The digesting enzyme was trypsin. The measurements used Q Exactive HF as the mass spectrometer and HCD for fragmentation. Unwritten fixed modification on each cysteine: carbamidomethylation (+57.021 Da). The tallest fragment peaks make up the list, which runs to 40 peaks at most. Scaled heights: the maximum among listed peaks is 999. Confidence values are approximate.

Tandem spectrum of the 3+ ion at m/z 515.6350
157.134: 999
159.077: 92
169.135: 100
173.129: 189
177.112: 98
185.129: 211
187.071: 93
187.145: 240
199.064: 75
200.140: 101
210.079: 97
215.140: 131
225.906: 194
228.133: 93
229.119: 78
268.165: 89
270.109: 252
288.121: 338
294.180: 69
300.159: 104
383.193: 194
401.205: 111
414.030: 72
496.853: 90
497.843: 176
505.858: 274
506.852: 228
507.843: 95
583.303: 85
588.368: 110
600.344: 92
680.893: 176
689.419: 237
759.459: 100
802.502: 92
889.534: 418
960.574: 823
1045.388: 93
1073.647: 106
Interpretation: ALDATIASITEALKK
Confidence: 98%
Formula: C68H121N17O23
Error: +0.7 ppm
Explained intensity: 64%
Cleavages seen: 8 of 14
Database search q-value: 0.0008
Observed mass: 1543.883 Da
Order taken from the database: A1-L2, A4-T5, E11-K15
Peak assignments: 157.134 -> a2; 960.574 -> y9; 889.534 -> y8; 288.121 -> DAT internal; 270.109 -> DAT-H2O internal; 187.145 -> TI-CO internal; 689.419 -> y6; 185.129 -> b2; 680.893 -> y13²⁺; 215.140 -> TI internal; 401.205 -> LDAT internal; 588.368 -> y5; 1073.647 -> y10; 300.159 -> b3; 187.071 -> DA internal; 159.077 -> AS internal; 802.502 -> y7; 229.119 -> LD internal